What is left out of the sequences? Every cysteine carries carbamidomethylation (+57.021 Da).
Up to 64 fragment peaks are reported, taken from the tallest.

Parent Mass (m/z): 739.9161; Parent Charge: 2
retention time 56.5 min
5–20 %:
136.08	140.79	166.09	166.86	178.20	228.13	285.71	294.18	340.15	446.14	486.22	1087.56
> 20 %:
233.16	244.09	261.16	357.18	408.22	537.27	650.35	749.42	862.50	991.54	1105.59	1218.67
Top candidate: LFINELVLENFK
Assignment confidence: firm, 99%
Also possible: none in contention
Modifications: none; Chemical formula: C71H111N15O19; Calculated monoisotopic mass: 1477.8181 Da; Precursor mass error: -0.3 ppm; Intensity explained: 83%; Bonds covered: 8 of 11; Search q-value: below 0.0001; Protein match: Structural maintenance of chromosomes protein 4 (SMC4, Q12267); Location: 154-165; Taxon: Saccharomyces cerevisiae; Observed mass: 1477.818 Da; Residues the ladder does not order: L1-F2, N4-E5, F11-K12
Matched peaks:
228.13,internal-IN
233.16,a2
244.09,internal-NE
261.16,b2
294.18,y2
357.18,internal-INE
408.22,y3
537.27,y4
650.35,y5
749.42,y6
862.50,y7
1105.59,y9
1218.67,y10

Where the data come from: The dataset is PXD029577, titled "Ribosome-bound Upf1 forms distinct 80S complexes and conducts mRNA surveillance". Sample source (organism): Saccharomyces cerevisiae. The study asks when and how the nonsense-mediated mRNA decay factors Upf1, Upf2 and Upf3 associate with ribosomes in yeast. FLAG-tagged wild-type and mutant Upf proteins were immunopurified with their bound ribosomes, and the input and immunopurified ribosome fractions were analysed by mass spectrometry. Biological triplicates of each strain were measured in technical triplicate. RNase I-digested lysates; anti-FLAG immunopurification of ribosomes; sucrose cushion pelleting; short SDS-PAGE, in-gel trypsin digestion; nanoLC C18 reversed-phase, 60 min gradient; data-dependent HCD MS/MS on Orbitrap Fusion Lumos or Q Exactive. The sample: method: Orbitrap Fusion Lumos, C-terminal FLAG tag dataset. The proteins had been digested by trypsin.